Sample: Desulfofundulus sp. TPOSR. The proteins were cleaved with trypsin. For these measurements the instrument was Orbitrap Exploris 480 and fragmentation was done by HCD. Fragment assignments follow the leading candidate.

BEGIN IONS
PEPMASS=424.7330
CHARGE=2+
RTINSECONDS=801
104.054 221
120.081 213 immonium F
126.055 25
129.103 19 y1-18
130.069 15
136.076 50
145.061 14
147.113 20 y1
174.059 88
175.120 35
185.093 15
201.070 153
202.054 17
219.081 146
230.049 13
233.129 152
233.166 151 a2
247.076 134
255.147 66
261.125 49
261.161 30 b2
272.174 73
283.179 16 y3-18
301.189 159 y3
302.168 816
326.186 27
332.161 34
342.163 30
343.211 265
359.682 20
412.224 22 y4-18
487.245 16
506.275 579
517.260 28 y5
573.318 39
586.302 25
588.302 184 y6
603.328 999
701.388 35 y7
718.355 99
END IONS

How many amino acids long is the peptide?
It contains 8 residues.

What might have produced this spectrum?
{"FLASEPGK": "high, 99%"}

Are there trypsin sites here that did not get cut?
No missed cleavages.

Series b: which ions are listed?
b2.